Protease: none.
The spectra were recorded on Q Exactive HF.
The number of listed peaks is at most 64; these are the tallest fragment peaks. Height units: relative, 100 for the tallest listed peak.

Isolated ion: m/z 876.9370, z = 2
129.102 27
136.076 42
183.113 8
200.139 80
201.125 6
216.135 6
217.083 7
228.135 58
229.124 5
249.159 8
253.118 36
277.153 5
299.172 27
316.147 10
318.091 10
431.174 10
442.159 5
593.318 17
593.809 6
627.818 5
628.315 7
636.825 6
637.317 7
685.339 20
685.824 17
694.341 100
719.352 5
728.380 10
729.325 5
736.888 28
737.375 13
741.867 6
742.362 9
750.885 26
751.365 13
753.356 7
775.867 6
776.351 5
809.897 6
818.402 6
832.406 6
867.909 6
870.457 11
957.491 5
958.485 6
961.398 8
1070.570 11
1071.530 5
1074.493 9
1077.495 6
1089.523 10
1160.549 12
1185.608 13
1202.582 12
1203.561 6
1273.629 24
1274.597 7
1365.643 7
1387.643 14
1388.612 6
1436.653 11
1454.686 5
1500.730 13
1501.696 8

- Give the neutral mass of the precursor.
  Take the m/z, subtract 1.00728, multiply what remains by 2, and you get 1751.859 Da.

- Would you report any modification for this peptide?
  No, nothing to report.

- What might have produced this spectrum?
  NLAKGKEESLDSDLYA (confidence 99%)

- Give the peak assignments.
  y2 at 253.118, y13 at 1454.686, b2 at 228.135, b3 at 299.172, b8 at 870.457, b9 at 957.491, b10 at 1070.570, b11 at 1185.608, b11^2 at 593.318, b12^2 at 636.825, b13 at 1387.643, b13^2 at 694.341, b14 at 1500.730, b14^2 at 750.885, b15^2 at 832.406, y13-NH3^2 at 719.352, b12-H2O^2 at 627.818, b12-NH3^2 at 628.315, b13-H2O^2 at 685.339, b13-NH3^2 at 685.824, b14-H2O^2 at 741.867, b14-NH3^2 at 742.362, a2 at 200.139, int SL-H2O at 183.113, int SL at 201.125, int ES at 217.083, int LY-CO at 249.159, int LY at 277.153, int SLD at 316.147, int DSD at 318.091, int LDSD at 431.174, immonium Y at 136.076